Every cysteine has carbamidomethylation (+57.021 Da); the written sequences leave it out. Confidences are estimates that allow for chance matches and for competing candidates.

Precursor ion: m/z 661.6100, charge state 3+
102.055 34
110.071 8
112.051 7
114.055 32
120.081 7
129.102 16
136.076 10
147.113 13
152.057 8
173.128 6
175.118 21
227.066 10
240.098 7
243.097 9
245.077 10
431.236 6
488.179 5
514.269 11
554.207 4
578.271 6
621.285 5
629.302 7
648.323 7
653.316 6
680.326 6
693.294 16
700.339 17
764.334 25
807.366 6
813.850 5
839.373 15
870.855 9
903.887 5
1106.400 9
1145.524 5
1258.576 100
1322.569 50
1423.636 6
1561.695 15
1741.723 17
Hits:
- [+42.0106]-AEDSDM[+15.9949]RNELADM[+15.9949]QQR (confidence 99%)
Elemental formula: C75H123N25O34S2; Calculated monoisotopic mass: 1981.8106 Da; Bonds covered: 9 of 15; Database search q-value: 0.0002; Source protein: Synaptosomal-associated protein 25-A (snap25a, Q5TZ66); Location: 2-17; Precursor neutral mass: 1981.808 Da
Fragment assignments: 102.055 [imm. E], 114.055 [b1], 175.118 [y1], 227.066 [int ED-H2O], 243.097 [b2], 245.077 [int ED], 431.236 [y3], 514.269 [y4-CH4SO], 578.271 [y4], 629.302 [y5-CH4SO], 693.294 [y5], 700.339 [y6-CH4SO], 764.334 [y6], 870.855 [y14++], 1106.400 [b9], 1423.636 [y11], 1561.695 [y13-CH4SO]

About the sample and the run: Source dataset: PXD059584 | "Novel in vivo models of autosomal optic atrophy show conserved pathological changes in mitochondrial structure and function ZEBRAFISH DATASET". The biological source of the sample is Danio rerio. Recorded for this sample: material: larval heads. The digest was prepared with trypsin. The data come from Q Exactive. The peak lists were processed by MaxQuant, which moves fragments of known charge to their 1+ m/z.